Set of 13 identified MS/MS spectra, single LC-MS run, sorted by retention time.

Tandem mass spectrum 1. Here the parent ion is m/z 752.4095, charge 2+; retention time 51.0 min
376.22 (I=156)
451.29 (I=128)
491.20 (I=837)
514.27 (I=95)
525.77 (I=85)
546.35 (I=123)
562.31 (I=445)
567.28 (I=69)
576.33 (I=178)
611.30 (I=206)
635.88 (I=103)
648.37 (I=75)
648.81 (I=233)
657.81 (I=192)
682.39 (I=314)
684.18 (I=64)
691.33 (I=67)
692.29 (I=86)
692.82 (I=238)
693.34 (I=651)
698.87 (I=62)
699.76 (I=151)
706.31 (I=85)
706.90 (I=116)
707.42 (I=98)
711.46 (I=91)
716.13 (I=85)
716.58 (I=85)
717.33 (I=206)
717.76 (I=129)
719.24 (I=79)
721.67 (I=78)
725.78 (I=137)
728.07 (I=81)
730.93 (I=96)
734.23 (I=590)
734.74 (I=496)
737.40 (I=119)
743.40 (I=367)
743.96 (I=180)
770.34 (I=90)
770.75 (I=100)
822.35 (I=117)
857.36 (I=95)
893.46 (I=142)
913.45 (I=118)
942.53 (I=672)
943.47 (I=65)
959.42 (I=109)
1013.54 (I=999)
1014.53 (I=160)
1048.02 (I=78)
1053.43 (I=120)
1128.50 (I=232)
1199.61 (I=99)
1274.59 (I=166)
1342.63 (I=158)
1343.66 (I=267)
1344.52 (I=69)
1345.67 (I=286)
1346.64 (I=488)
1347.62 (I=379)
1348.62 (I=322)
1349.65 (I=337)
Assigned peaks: y1+ (451.29); y2+ (611.30); y3+ (682.39); y5+ (942.53); y6+ (1013.54); y7+ (1128.50); b1+ (376.22); b2+ (491.20); b3+ (562.31); b5+ (822.35); b6+ (893.46); b7+ (1053.43); parent-H2O++ (743.40); y5+ isotope (943.47); y6+ isotope (1014.53)
Rank 1: [+304.2071]-ADAPYAC[+57.0215]K[+304.2071] (99%)

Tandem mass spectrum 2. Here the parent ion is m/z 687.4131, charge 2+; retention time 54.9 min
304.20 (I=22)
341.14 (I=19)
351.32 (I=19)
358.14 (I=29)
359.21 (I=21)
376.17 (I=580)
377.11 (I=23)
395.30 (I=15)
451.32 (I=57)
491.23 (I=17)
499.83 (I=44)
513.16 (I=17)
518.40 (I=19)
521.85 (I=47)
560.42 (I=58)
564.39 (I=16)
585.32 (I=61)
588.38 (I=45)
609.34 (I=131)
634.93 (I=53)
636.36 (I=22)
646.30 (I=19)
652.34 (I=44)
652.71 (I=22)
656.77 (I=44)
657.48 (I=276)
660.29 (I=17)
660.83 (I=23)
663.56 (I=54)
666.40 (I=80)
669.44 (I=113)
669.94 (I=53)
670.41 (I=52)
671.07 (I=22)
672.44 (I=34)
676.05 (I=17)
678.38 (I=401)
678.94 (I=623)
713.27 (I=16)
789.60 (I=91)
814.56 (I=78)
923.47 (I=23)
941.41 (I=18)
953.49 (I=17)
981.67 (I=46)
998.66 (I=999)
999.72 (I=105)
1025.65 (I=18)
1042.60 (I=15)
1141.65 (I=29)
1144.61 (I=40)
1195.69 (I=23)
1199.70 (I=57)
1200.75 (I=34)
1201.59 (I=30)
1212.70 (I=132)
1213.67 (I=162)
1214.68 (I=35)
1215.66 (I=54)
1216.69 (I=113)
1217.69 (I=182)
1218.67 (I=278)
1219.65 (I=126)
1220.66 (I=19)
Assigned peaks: y4+ (376.17); y8+ (814.56); b2+ (560.42); b3+ (657.48); b6+ (998.66); b9+ (1199.70); y4-H2O+ (358.14); b6-NH3+ (981.67); parent-H2O++ (678.38); y4+ isotope (377.11); b6+ isotope (999.72); b9+ isotope (1200.75)
Rank 1: [+304.2071]-VRPLLDGSGR (99%)

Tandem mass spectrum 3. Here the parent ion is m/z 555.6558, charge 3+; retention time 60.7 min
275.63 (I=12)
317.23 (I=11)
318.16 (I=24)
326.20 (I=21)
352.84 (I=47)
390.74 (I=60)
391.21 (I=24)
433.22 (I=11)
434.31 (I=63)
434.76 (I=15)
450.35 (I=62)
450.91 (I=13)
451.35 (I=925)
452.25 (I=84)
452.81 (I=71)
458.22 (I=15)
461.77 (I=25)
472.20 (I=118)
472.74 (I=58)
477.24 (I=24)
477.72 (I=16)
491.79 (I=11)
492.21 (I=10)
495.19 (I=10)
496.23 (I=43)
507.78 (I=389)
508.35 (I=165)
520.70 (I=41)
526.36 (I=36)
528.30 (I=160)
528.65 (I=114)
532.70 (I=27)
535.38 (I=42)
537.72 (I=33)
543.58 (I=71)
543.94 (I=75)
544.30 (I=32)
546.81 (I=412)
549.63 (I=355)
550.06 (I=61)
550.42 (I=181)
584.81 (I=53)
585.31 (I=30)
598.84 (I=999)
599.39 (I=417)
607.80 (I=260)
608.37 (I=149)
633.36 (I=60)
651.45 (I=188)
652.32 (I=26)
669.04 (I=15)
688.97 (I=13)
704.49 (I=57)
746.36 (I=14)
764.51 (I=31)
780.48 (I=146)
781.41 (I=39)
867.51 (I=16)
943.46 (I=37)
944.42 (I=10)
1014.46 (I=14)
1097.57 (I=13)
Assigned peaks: y1+ (451.35); y2+ (550.42); y3+ (651.45); y3++ (326.20); b4+ (633.36); b5+ (780.48); b5++ (390.74); b6+ (943.46); b6++ (472.20); b7++ (507.78); b9++ (607.80); y4-H2O+ (704.49); b9-H2O++ (598.84); parent-H2O+++ (549.63); y1+ isotope (452.25); y3+ isotope (652.32); b5+ isotope (781.41); b6+ isotope (944.42)
Rank 1: [+304.2071]-TIGGM[+15.9949]YATVK[+304.2071] (99%)

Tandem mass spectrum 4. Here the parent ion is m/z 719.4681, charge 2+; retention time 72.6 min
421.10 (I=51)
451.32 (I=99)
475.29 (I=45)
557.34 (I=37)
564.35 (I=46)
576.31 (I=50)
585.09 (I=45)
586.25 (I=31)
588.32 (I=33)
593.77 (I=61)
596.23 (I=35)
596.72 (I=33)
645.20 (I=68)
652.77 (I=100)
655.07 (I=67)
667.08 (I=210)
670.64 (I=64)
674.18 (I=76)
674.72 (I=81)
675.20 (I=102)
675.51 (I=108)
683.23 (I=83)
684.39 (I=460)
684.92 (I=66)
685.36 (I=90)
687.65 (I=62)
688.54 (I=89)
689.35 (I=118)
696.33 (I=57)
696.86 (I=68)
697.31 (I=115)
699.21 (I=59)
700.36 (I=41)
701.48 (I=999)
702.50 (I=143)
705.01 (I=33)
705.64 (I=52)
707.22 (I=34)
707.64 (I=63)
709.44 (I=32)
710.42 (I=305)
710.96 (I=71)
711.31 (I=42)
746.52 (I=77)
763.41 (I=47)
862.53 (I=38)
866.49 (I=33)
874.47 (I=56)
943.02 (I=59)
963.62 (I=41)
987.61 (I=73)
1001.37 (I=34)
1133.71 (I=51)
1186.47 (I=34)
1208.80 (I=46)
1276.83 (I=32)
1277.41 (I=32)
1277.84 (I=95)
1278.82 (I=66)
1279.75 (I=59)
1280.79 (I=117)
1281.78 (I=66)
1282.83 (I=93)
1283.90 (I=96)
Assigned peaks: y1+ (451.32); y2+ (564.35); y4+ (763.41); y5+ (862.53); y6+ (963.62); b2+ (475.29); b3+ (576.31); b4+ (675.51); b6+ (874.47); b7+ (987.61); parent-H2O++ (710.42)
Rank 1: [+304.2071]-GLTVAQLK[+304.2071] (90%)

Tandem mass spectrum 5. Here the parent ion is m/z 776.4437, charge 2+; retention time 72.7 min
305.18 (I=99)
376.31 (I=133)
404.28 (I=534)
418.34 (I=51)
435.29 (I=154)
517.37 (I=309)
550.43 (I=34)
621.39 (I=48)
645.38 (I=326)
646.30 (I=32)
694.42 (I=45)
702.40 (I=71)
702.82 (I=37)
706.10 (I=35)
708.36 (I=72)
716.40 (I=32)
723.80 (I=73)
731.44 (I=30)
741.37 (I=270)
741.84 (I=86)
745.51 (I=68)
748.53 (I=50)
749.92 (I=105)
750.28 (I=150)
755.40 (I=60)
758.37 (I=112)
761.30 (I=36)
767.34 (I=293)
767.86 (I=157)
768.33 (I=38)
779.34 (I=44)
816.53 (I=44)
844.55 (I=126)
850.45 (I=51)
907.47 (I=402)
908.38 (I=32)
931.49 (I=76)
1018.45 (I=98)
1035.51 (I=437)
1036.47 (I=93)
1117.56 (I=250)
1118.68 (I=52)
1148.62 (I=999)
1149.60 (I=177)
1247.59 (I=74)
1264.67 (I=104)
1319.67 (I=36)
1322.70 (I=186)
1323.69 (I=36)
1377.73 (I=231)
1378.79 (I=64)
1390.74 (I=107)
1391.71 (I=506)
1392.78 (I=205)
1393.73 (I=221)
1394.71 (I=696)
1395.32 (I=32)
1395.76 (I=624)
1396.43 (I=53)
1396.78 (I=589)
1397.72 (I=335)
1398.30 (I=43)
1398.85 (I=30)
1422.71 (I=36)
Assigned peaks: y3+ (435.29); y5+ (621.39); y6+ (708.36); y7+ (779.34); y8+ (850.45); y9+ (907.47); y10+ (1035.51); y11+ (1148.62); b1+ (404.28); b2+ (517.37); b3+ (645.38); b4+ (702.40); b6+ (844.55); b7+ (931.49); b9+ (1117.56); b10+ (1264.67); b11+ (1377.73); y3-NH3+ (418.34); y7-H2O+ (761.30); y10-NH3+ (1018.45); b5-H2O+ (755.40); b10-NH3+ (1247.59); a1+ (376.31); a5+ (745.51); a6+ (816.53); parent-H2O++ (767.34); b3+ isotope (646.30); y9+ isotope (908.38); y10+ isotope (1036.47); b9+ isotope (1118.68); y11+ isotope (1149.60); b11+ isotope (1378.79)
Rank 1: [+304.2071]-VIQGAASGEFLR (99%)

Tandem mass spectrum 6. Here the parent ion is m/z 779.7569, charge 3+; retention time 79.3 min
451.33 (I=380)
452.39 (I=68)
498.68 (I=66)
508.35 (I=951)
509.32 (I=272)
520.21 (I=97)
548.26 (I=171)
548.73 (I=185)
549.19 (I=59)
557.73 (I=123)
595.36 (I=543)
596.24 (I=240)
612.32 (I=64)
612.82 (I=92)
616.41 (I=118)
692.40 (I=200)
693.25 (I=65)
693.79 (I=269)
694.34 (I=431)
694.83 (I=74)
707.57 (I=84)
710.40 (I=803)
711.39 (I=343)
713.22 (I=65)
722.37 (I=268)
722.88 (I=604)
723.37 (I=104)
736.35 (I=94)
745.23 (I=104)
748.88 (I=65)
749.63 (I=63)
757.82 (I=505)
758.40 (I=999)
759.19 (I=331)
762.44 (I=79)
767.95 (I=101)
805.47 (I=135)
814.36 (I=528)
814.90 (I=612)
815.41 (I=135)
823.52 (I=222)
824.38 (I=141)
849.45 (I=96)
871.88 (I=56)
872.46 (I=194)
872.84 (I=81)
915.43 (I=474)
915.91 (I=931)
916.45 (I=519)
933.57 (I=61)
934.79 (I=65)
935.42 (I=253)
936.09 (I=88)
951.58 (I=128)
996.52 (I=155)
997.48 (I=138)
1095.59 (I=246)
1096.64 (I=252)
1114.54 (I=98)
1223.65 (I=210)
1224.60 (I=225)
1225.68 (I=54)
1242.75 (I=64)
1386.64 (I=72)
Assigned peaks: y1+ (451.33); y2+ (508.35); y3+ (595.36); y4+ (710.40); y5+ (823.52); y7+ (951.58); y8+ (1114.54); y8++ (557.73); y9+ (1242.75); y11++ (745.23); b6+ (849.45); b7+ (996.52); b8+ (1095.59); b8++ (548.26); b9+ (1223.65); b9++ (612.32); b10+ (1386.64); b10++ (694.34); b11++ (722.37); b12++ (757.82); b13++ (814.90); b14++ (871.88); b15++ (915.91); y4-H2O+ (692.40); y7-H2O+ (933.57); y8-H2O+ (1096.64); b3-H2O+ (616.41); b12-H2O++ (748.88); y5-H2O+ or b13-H2O++ (805.47); y1+ isotope (452.39); y2+ isotope (509.32); y3+ isotope (596.24); y4-H2O+ isotope (693.25); y4+ isotope (711.39); y5+ isotope (824.38)
Rank 1: [+304.2071]-TLDGTGFVQYGALDSGK[+304.2071] (99%)

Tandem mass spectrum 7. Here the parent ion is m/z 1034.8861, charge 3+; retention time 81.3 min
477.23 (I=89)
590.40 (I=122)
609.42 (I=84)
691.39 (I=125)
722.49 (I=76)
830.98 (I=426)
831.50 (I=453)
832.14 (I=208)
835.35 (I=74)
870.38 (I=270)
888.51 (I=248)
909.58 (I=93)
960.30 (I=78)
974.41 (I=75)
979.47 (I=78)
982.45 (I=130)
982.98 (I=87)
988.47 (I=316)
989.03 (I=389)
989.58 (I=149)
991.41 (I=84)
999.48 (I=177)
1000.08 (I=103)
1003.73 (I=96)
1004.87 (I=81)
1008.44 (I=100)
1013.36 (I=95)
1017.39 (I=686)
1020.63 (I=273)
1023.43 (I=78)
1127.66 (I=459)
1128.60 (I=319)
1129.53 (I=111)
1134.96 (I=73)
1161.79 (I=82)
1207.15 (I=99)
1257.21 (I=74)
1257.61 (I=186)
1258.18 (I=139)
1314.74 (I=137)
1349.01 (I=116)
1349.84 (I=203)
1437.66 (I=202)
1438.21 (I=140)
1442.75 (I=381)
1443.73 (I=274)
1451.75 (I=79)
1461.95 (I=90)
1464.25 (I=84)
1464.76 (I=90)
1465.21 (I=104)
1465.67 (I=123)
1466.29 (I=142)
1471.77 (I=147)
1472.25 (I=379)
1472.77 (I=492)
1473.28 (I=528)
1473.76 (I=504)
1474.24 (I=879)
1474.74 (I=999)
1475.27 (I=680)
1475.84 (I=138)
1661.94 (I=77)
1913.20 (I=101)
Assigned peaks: y9+ (1127.66); y11++ (830.98); y12++ (888.51); y16++ (1134.96); y19++ (1257.61); b2+ (477.23); b3+ (590.40); b4+ (691.39); b6+ (835.35); b11+ (1442.75); b13++ (988.47); b21++ (1465.21); y14-H2O++ (1023.43); b13-H2O++ (979.47); y21++ or b19-H2O++ (1349.01); y9+ isotope (1128.60); b11+ isotope (1443.73)
Rank 1: [+304.2071]-TAITGSGFC[+57.0215]QDTK[+304.2071]PYTLYTLTR (90%)

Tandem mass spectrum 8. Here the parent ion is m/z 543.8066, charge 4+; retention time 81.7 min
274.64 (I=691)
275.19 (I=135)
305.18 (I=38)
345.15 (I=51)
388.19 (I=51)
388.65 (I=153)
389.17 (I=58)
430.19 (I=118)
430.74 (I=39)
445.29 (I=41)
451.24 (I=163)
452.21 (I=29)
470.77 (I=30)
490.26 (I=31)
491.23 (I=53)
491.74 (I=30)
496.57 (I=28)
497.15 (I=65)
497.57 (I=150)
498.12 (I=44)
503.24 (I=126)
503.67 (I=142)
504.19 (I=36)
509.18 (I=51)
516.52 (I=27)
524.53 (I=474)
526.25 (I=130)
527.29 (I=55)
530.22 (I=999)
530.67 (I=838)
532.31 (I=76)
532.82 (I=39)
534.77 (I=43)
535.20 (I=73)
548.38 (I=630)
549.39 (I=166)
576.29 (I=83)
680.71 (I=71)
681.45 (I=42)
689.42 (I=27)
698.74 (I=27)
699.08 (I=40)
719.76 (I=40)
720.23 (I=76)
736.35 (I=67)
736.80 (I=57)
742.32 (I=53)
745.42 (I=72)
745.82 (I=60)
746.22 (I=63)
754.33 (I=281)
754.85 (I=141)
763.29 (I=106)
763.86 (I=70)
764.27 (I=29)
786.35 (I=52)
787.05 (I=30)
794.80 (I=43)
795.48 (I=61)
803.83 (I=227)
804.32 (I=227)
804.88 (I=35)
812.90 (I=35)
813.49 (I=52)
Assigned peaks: y1+ (451.24); y2+ (548.38); y2++ (274.64); b3+ (576.29); b4+ (689.42); b12++ (763.29); y2-H2O+ (530.22); b12-H2O++ (754.33); b13-H2O++ (803.83); y1+ isotope (452.21); y2+ isotope (549.39)
Rank 1: [+304.2071]-AAELSTDAFEVSVPK[+304.2071] (90%)

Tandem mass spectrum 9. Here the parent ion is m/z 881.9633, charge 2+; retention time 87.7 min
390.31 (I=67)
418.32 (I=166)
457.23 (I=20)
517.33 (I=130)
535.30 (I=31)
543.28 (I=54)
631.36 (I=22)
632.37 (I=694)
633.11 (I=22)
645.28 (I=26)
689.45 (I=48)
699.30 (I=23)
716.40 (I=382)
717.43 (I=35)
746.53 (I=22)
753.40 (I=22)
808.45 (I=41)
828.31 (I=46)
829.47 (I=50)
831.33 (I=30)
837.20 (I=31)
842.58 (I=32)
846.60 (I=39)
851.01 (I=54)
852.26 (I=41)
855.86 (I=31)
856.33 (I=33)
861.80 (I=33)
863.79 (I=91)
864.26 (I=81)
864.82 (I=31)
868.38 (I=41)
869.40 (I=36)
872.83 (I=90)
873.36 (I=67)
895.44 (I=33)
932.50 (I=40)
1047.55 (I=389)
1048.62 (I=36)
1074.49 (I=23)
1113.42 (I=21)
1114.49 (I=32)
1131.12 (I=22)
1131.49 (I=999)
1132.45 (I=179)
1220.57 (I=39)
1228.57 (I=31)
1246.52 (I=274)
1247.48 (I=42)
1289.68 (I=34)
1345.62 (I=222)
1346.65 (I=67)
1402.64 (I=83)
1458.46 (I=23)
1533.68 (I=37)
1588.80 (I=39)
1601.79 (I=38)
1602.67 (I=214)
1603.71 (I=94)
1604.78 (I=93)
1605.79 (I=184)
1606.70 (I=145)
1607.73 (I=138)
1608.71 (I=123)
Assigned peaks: y5+ (716.40); y6+ (831.33); y8+ (1074.49); y9+ (1131.49); y10+ (1246.52); y11+ (1345.62); b1+ (418.32); b2+ (517.33); b3+ (632.37); b4+ (689.45); b5+ (746.53); b6+ (932.50); b7+ (1047.55); b9+ (1289.68); b10+ (1402.64); b11+ (1588.80); y3-NH3+ (457.23); y5-NH3+ (699.30); y9-H2O+ (1113.42); y9-NH3+ (1114.49); y10-H2O+ (1228.57); a1+ (390.31); parent-H2O++ (872.83); y5+ isotope (717.43); b7+ isotope (1048.62); y9+ isotope (1132.45); y10+ isotope (1247.48); y11+ isotope (1346.65)
Rank 1: [+304.2071]-LVDGGWDNQLWR (99%)

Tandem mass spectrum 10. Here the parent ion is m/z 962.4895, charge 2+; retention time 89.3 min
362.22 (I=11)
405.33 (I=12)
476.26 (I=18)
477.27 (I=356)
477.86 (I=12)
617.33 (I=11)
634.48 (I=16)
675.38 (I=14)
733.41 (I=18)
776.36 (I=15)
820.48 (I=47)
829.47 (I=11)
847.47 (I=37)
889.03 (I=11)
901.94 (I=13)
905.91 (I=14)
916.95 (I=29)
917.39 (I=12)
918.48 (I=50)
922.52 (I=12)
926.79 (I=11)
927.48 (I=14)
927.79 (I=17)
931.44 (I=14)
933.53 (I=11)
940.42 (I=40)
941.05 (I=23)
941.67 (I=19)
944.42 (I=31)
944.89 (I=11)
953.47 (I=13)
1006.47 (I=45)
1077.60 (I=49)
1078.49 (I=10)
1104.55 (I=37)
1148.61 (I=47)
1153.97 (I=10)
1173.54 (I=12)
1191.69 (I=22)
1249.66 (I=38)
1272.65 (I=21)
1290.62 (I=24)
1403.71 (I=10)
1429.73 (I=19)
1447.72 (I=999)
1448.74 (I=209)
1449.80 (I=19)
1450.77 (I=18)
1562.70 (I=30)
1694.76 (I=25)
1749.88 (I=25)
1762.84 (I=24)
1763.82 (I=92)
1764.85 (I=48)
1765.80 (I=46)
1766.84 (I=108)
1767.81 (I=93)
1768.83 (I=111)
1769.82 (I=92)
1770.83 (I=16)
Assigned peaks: y5+ (733.41); y6+ (820.48); y7+ (1006.47); y8+ (1077.60); y9+ (1148.61); y10+ (1249.66); y12+ (1447.72); y13+ (1562.70); b2+ (477.27); b4+ (675.38); b6+ (847.47); b7+ (918.48); b8+ (1104.55); b9+ (1191.69); b10+ (1290.62); b13+ (1749.88); b6-H2O+ (829.47); b10-H2O+ (1272.65); y8+ isotope (1078.49); y12+ isotope (1448.74)
Rank 1: [+304.2071]-GDPTTAAWSVC[+57.0215]WLR (99%)

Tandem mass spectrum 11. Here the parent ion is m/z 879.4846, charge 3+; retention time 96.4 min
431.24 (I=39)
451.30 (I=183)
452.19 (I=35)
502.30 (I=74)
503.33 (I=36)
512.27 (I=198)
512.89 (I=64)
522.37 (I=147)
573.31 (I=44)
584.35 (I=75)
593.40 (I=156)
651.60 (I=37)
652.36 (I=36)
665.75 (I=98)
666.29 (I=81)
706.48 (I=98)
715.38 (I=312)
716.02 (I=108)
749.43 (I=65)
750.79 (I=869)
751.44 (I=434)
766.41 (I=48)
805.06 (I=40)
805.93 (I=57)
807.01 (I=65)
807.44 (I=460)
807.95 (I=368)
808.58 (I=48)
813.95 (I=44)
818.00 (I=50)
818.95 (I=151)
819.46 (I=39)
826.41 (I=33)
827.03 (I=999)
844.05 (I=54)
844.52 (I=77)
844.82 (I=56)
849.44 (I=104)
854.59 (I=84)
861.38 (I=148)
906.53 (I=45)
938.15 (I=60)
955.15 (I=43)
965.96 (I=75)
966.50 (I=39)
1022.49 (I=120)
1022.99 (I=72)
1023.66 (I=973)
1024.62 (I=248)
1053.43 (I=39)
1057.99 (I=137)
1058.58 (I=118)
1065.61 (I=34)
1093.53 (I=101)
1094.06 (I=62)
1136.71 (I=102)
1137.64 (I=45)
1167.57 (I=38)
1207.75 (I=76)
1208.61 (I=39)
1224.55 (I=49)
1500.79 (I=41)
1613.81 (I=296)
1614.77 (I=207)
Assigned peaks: y1+ (451.30); y2+ (522.37); y3+ (593.40); y4+ (706.48); y7+ (1023.66); y7++ (512.27); y8+ (1136.71); y9+ (1207.75); b5+ (849.44); b6+ (906.53); b7+ (1053.43); b9+ (1167.57); b10++ (665.75); b11++ (715.38); b12+ (1500.79); b12++ (750.79); b13+ (1613.81); b13++ (807.44); b16++ (965.96); b17++ (1022.49); b18++ (1057.99); b19++ (1093.53); y1+ isotope (452.19); y7+ isotope (1024.62); y8+ isotope (1137.64); y9+ isotope (1208.61); b13+ isotope (1614.77)
Rank 1: [+304.2071]-ADC[+57.0215]VVGFGGYVALPGYLAAK[+304.2071] (99%)

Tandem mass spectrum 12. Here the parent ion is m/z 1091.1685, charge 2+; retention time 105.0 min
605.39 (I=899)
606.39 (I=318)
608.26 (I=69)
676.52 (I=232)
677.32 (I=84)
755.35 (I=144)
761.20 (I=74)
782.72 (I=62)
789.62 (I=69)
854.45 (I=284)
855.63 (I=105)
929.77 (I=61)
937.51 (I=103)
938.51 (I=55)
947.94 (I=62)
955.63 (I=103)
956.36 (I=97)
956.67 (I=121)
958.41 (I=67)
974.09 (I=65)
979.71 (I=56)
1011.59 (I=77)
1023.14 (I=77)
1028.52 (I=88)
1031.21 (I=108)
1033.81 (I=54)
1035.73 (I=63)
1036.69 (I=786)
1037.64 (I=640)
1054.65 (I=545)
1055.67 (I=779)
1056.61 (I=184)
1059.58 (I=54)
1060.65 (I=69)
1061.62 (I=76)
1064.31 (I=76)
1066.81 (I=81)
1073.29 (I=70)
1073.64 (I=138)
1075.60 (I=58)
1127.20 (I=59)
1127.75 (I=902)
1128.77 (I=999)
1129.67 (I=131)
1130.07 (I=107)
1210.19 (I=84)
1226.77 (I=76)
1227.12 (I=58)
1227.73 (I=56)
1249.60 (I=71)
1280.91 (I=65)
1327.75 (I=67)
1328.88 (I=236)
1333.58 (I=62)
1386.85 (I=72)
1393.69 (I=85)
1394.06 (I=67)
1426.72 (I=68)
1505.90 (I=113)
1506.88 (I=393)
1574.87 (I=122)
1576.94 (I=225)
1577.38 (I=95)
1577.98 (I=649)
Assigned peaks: y3+ (605.39); y4+ (676.52); y5+ (789.62); y8+ (1127.75); y9+ (1226.77); y10+ (1327.75); b3+ (608.26); b4+ (755.35); b5+ (854.45); b6+ (955.63); b7+ (1054.65); b11+ (1505.90); b12+ (1576.94); b6-H2O+ (937.51); b7-H2O+ (1036.69); y3+ isotope (606.39); y4+ isotope (677.32); b5+ isotope (855.63); b7-H2O+ isotope (1037.64)
Rank 1: [+304.2071]-GFVFVTVPQLLAPGK[+304.2071] (99%)

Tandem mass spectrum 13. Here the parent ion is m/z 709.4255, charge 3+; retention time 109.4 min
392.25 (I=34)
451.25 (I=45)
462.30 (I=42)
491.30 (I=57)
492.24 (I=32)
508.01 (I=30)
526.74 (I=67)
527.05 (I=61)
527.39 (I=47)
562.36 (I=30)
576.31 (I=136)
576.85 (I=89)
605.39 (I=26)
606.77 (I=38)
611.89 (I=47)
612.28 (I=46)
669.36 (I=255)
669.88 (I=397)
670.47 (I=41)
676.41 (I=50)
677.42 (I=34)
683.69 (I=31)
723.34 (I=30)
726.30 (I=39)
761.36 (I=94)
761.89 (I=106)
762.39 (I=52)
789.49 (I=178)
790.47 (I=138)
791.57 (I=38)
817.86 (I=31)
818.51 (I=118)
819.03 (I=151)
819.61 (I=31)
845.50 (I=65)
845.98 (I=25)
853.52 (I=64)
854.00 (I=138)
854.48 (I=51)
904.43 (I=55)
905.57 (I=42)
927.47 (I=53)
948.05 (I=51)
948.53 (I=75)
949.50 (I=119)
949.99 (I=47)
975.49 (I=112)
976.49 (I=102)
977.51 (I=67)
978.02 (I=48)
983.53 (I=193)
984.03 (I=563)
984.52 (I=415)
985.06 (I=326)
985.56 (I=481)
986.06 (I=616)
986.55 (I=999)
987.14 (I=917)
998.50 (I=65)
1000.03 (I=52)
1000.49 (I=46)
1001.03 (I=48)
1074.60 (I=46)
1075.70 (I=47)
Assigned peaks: y5+ (605.39); y6+ (676.41); y7+ (789.49); y8+ (904.43); y9+ (975.49); y10+ (1074.60); b1+ (491.30); b4++ (576.31); b6++ (669.88); b8++ (761.89); b10++ (854.00)
Rank 1: [+304.2071]-WK[+304.2071]EVADLALAFVR (90%)

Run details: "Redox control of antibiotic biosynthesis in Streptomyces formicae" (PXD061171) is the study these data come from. This sample is of Streptomyces formicae origin. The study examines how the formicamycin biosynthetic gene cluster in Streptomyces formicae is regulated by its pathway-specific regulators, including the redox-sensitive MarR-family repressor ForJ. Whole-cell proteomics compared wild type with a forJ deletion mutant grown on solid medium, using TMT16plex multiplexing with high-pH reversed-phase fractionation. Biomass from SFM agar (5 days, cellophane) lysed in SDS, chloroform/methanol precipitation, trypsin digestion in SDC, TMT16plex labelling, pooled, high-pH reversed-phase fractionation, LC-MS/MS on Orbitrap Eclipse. Recorded for this sample: material: whole-cell biomass; medium: SFM agar; time: 5 days growth. Digestion: trypsin. Spectra were recorded on Orbitrap Eclipse using CID fragmentation. Low-resolution MS/MS; allow 0.5 m/z on fragment masses.